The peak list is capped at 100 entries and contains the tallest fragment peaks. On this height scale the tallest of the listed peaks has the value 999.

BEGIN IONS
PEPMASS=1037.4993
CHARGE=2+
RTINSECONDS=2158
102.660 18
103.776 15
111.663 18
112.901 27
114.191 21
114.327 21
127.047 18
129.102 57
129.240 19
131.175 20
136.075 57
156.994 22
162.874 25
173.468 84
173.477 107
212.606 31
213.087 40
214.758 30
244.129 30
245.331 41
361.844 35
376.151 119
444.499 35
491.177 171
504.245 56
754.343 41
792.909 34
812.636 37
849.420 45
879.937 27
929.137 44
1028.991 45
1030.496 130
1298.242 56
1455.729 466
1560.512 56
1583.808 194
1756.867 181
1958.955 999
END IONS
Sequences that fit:
1. DPYDKPNTIYIERHEPS (90%)
Modified residues: none
Precursor error: +1.8 ppm
Organism: Homo sapiens
Order not fixed by the main ion series: P6-I9, Y10-I11, E12-S17
Explained peaks: 136.075 -> Y immonium; 213.087 -> b2; 244.129 -> DK internal; 376.151 -> b3; 491.177 -> b4; 504.245 -> PYDK internal; 754.343 -> y6; 849.420 -> y7-18; 1028.991 -> prec-17^2; 1030.496 -> y8; 1455.729 -> y12; 1583.808 -> y13; 1958.955 -> y16

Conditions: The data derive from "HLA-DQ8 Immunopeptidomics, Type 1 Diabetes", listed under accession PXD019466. The biological material was derived from Homo sapiens. No protease was used to prepare these peptides. The mass spectrometer was Orbitrap Fusion.